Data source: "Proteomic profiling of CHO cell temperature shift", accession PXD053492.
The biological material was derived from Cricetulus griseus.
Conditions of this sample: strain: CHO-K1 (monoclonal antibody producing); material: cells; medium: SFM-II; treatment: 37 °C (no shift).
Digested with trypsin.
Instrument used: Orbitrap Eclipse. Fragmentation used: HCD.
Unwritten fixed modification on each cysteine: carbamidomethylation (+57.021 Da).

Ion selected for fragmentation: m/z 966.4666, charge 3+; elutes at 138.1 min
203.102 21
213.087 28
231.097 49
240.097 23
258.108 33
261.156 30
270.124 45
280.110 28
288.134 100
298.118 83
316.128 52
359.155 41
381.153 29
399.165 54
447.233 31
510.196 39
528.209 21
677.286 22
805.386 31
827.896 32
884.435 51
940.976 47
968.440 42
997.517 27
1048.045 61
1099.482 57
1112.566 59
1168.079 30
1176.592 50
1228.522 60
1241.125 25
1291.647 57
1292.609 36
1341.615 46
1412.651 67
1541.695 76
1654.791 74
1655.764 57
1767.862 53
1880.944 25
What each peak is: 203.102 internal TE-CO, 213.087 internal TE-H2O, 231.097 internal TE, 240.097 internal EQ-H2O, 258.108 internal EQ, 261.156 y2, 288.134 a2, 298.118 b2-H2O, 316.128 b2, 359.155 internal TEQ, 399.165 b3-H2O, 447.233 y3, 528.209 b4-H2O, 677.286 y5, 805.386 y6, 827.896 y13^2, 884.435 y14^2, 940.976 y15^2, 968.440 y7, 997.517 y16^2, 1048.045 y17^2, 1099.482 y8, 1112.566 y18^2, 1168.079 y19-NH3^2, 1176.592 y19^2, 1228.522 y9, 1241.125 y20^2, 1291.647 y21^2, 1341.615 y10, 1412.651 y11, 1541.695 y12, 1654.791 y13, 1767.862 y14, 1880.944 y15
Candidate sequences: {"EWTEQETLLLLEALEMYKDDWNK": 0.99}
Error: -2.1 ppm; Bonds covered: 19 of 22; Observed mass: 2896.378 Da